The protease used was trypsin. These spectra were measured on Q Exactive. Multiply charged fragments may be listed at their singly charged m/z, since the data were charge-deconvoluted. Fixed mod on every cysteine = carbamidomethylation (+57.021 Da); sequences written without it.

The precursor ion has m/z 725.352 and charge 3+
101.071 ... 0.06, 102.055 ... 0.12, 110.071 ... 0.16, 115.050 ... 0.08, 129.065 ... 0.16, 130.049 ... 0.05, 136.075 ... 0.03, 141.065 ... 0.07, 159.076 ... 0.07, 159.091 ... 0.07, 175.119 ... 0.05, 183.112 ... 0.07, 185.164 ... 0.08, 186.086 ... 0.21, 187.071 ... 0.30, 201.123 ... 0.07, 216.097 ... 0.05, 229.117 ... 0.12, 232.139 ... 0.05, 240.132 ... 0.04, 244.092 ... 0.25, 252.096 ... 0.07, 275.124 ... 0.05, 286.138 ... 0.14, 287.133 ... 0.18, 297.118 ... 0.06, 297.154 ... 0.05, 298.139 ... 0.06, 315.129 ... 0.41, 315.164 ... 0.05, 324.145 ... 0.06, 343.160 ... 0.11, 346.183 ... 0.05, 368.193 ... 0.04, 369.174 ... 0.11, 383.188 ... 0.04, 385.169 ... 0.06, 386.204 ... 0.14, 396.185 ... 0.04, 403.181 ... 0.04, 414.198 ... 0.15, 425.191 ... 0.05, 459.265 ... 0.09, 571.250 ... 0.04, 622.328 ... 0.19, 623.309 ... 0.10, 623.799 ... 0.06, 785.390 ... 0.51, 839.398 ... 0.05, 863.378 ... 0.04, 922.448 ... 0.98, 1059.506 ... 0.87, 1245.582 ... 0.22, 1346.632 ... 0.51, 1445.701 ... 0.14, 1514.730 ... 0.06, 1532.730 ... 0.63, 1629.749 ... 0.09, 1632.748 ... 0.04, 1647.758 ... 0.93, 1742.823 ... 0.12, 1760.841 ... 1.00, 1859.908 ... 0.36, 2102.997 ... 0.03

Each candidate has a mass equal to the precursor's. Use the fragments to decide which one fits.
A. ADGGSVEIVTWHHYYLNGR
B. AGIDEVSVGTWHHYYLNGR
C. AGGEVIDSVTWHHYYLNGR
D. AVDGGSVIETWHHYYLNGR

C: AGGEVIDSVTWHHYYLNGR.

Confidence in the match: 0.99
Fragment matches:
m/z 101.071: a2
m/z 102.055: imm. E
m/z 110.071: imm. H
m/z 115.050: int(GG)
m/z 129.065: b2
m/z 136.075: imm. Y
m/z 159.076: int(GE-CO)
m/z 159.091: imm. W
m/z 175.119: y1
m/z 183.112: int(VT-H2O)
m/z 186.086: b3
m/z 187.071: int(GE)
m/z 201.123: int(VT)
m/z 229.117: int(EV)
m/z 232.139: y2
m/z 244.092: int(GGE)
m/z 275.124: int(HH)
m/z 286.138: int(GEV)
m/z 287.133: a4
m/z 297.118: b4-H2O
m/z 315.129: b4
m/z 324.145: int(WH)
m/z 343.160: int(GGEV)
m/z 346.183: y3
m/z 386.204: a5
m/z 396.185: b5-H2O
m/z 403.181: int(DSVT)
m/z 414.198: b5
m/z 425.191: int(TWH)
m/z 459.265: y4
m/z 622.328: y5
m/z 785.390: y6
m/z 922.448: y7
m/z 1059.506: y8
m/z 1245.582: y9
m/z 1346.632: y10
m/z 1445.701: y11
m/z 1514.730: y12-H2O
m/z 1532.730: y12
m/z 1629.749: y13-H2O
m/z 1647.758: y13
m/z 1742.823: y14-H2O
m/z 1760.841: y14
m/z 1859.908: y15
m/z 2102.997: y18